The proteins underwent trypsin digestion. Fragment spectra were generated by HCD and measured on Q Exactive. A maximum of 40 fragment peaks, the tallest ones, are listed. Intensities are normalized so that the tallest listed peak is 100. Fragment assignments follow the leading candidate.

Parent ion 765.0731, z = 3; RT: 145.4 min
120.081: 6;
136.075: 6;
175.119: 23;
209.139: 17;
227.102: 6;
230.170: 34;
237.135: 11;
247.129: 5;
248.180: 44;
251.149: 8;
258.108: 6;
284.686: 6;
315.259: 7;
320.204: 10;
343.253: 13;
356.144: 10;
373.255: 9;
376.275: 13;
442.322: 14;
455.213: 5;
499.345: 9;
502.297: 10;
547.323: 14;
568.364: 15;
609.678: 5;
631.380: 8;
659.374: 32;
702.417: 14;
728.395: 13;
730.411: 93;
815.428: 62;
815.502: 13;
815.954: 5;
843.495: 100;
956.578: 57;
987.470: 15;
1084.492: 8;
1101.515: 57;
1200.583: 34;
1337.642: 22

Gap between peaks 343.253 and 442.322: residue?
The match is valine (V): gap 99.069, residue mass 99.068.

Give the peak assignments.
175.119 -> y_1 +R | 373.255 -> y_3 +VV | 502.297 -> y_4 +E | 728.395 -> y_6 +PE | 815.428 -> y_7 +S | 987.470 -> y_9 +GD | 1101.515 -> y_10 +N | 1200.583 -> y_11 +V | 1337.642 -> y_12 +H | 343.253 -> b_1 +(tmt)-L | 442.322 -> b_2 +V | 499.345 -> b_3 +G | 659.374 -> b_4 +C(cam) | 730.411 -> b_5 +A | 843.495 -> b_6 +I | 956.578 -> b_7 +I | 547.323 -> b_8^2 +H | 1084.492 -> y_10-NH3 | 315.259 -> a_1 | 631.380 -> a_4 | 702.417 -> a_5 | 815.502 -> a_6 | 209.139 -> internal HV-CO | 227.102 -> internal PE | 237.135 -> internal HV | 251.149 -> internal IH | 356.144 -> internal PEE | 455.213 -> internal PEEV | 230.170 -> intact tag

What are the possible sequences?
(tmt)-LVGC(cam)AIIHVNGDSPEEVVR
Certainty: 0.90
Alternative assignments: nothing close

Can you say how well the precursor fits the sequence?
The m/z should be 765.0772 in theory, so the error is -5.4 ppm.